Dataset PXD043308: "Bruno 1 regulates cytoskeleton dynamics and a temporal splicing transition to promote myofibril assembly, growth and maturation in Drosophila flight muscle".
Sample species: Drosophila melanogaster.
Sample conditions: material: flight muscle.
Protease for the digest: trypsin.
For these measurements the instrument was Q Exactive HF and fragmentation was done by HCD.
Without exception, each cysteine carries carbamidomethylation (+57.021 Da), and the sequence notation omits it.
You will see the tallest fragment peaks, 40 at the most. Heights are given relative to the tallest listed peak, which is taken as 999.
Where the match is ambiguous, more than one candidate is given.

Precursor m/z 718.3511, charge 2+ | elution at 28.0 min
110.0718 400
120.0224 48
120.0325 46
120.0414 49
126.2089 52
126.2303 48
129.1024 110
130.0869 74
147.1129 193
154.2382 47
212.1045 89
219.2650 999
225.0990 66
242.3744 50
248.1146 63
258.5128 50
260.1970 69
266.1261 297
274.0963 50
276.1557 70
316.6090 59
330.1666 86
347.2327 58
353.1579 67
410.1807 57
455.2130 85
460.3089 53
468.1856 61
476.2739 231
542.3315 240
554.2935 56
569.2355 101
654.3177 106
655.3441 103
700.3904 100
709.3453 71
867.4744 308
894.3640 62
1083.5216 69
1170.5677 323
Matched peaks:
y1 +K: 147.1129
y2 +L: 260.1970
y5 +PNA: 542.3315
y8 +PNN: 867.4744
y10 +DT: 1083.5216
y11 +S: 1170.5677
y12(2+) +H: 654.3177
b3 +AGH: 266.1261
b4 +S: 353.1579
b5 +D: 468.1856
b6 +T: 569.2355
b9 +PNN: 894.3640
y1-H2O: 129.1024
y1-NH3: 130.0869
b3-H2O: 248.1146
prec-H2O(2+): 709.3453
internal PN: 212.1045
internal HS: 225.0990
Imm-H: 110.0718
Potential peptides:
#1 AGHSDTPNNPNALK, confident, 99%
Mods: none
Formula: C59H94N20O22
Theoretical neutral mass: 1434.6852 Da
Precursor mass error: +1.7 ppm
Intensity explained: 54%
Bond coverage: 8 of 13
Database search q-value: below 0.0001
Organism: Drosophila melanogaster
Neutral mass: 1434.688 Da
Order not fixed by the main ion series: A1-G2, P7-N9, P10-A12